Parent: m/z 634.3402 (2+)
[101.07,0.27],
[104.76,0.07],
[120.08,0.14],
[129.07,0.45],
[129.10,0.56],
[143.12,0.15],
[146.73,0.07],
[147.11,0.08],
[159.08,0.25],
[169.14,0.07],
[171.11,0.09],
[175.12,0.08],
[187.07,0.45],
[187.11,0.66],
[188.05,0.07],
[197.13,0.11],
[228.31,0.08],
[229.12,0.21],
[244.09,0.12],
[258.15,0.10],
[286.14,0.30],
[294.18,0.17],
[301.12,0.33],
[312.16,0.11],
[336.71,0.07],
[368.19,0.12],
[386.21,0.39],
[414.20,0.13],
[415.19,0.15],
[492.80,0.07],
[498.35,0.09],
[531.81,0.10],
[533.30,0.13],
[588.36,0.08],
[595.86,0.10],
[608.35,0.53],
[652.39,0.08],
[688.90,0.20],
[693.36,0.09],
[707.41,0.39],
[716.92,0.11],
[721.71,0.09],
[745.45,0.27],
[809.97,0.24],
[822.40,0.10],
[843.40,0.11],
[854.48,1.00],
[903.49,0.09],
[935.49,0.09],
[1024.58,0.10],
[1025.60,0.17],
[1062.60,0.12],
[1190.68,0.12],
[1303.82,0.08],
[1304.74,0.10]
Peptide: GADGIFVGSGIFK (0.99)
PTMs: none
Chemical formula: C59H90N14O17
Monoisotopic mass: 1266.6608 Da
Matched intensity: 48%
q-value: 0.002
Specificity: one end was not made by the enzyme
Fragment annotation: 101.07 is a2+, 120.08 is imm(F), 129.07 is b2+, 129.10 is y1-H2O+, 147.11 is y1+, 244.09 is b3+, 258.15 is internal SGI, 286.14 is internal DGI, 294.18 is y2+, 301.12 is b4+, 386.21 is a5+, 414.20 is b5+, 608.35 is y6+, 707.41 is y7+, 843.40 is b10-H2O+, 854.48 is y8+

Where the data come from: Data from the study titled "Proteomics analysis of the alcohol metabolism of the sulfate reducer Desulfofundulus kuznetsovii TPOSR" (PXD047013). Sample origin: Desulfofundulus sp. TPOSR. Experimental condition: strain: TPOSR (DSM 110707); genome: GCF_011393055.1; material: cells; treatment: methanol (20 mM) as electron donor; time: mid-exponential phase. The protease here was trypsin. Peptides were fragmented with HCD and the spectra were recorded on Orbitrap Exploris 480.